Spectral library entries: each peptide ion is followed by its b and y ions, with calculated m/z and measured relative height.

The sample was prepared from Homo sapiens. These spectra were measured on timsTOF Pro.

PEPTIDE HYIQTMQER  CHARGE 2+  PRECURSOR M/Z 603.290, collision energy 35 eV
- 301.130 (39) b2
- 432.220 (15) y3
- 542.272 (26) b4
- 563.261 (21) y4
- 664.308 (10) y5
- 792.367 (37) y6
- 902.419 (3) b7
- 905.451 (100) y7
- 1031.462 (16) b8
- 1068.514 (39) y8

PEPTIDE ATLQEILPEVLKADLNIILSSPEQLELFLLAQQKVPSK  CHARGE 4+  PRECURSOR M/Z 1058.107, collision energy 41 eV
- 331.198 (100) y3
- 499.803 (47) y9²⁺
- 543.277 (45) b5
- 656.361 (70) b6
- 769.445 (28) b7
- 885.515 (15) y8
- 931.535 (71) b17²⁺
- 984.562 (47) y17²⁺
- 988.077 (51) b18²⁺
- 1028.078 (55) y18²⁺
- 1094.609 (38) b10
- 1128.136 (50) y20²⁺
- 1180.178 (8) b22²⁺
- 1207.693 (30) b11
- 1500.878 (20) y13
- 1521.852 (7) b14

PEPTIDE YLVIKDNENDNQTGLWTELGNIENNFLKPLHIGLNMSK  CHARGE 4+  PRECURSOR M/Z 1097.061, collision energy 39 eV
- 376.223 (32) b3
- 555.310 (61) y10²⁺
- 723.847 (100) b12²⁺
- 762.418 (44) y7
- 774.370 (56) b13²⁺
- 802.881 (33) b14²⁺
- 859.423 (51) b15²⁺
- 952.463 (6) b16²⁺
- 1002.987 (93) b17²⁺
- 1041.562 (57) y18²⁺
- 1067.508 (61) b18²⁺
- 1070.073 (61) y19²⁺
- 1152.561 (70) b20²⁺
- 1241.660 (42) y22²⁺
- 1318.627 (38) b11
- 1334.699 (39) y23²⁺
- 1470.276 (6) y26²⁺

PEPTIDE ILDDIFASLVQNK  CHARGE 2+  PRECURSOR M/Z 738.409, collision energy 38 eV
- 227.175 (40) b2
- 342.202 (45) b3
- 457.229 (100) b4
- 488.283 (49) y4
- 570.313 (28) b5
- 601.367 (26) y5
- 688.399 (23) y6
- 759.436 (43) y7
- 906.504 (60) y8
- 1019.588 (42) y9
- 1134.615 (27) y10
- 1249.642 (23) y11
- 1362.726 (18) y12

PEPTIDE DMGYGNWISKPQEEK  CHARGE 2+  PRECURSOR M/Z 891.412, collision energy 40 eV
- 524.181 (88) b5
- 630.309 (12) y5
- 824.303 (68) b7
- 845.436 (100) y7
- 958.520 (45) y8
- 1506.668 (57) b13

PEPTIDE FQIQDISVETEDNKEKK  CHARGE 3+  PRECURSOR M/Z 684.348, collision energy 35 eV
- 276.134 (88) b2
- 323.698 (91) y5²⁺
- 404.250 (76) y3
- 445.733 (8) y7²⁺
- 560.778 (60) y9²⁺
- 610.312 (81) y10²⁺
- 632.304 (100) b5
- 653.828 (60) y11²⁺
- 710.370 (17) y12²⁺
- 761.415 (50) y6
- 767.883 (83) y13²⁺
- 831.913 (60) y14²⁺
- 832.420 (82) b7
- 888.455 (58) y15²⁺
- 952.484 (51) y16²⁺
- 991.505 (56) y8
- 1120.548 (44) y9

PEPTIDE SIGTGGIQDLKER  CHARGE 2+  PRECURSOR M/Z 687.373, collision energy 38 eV
- 304.162 (100) y2
- 416.214 (43) b5
- 432.257 (64) y3
- 545.341 (59) y4
- 586.320 (47) b7
- 660.367 (18) y5
- 788.426 (54) y6
- 901.510 (18) y7
- 1015.553 (56) y9
- 1116.601 (54) y10
- 1173.622 (48) y11

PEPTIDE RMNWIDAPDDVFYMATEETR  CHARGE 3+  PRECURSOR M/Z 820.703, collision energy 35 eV
- 276.167 (61) y2
- 405.209 (87) y3
- 408.695 (74) b6²⁺
- 419.192 (58) y7²⁺
- 500.724 (74) y8²⁺
- 534.252 (35) y4
- 574.258 (41) y9²⁺
- 588.271 (61) b4
- 607.767 (89) b10²⁺
- 635.299 (76) y5
- 657.301 (48) b11²⁺
- 701.355 (50) b5
- 706.337 (39) y6
- 730.835 (57) b12²⁺
- 787.346 (18) y13²⁺
- 812.367 (76) b13²⁺
- 816.382 (40) b6
- 837.377 (86) y7
- 887.419 (100) b7
- 913.405 (49) b15²⁺
- 936.920 (42) y16²⁺
- 1000.440 (47) y8
- 1099.499 (27) b9
- 1147.509 (30) y9
- 1214.526 (55) b10
- 1246.577 (15) y10
- 1313.594 (20) b11
- 1361.604 (6) y11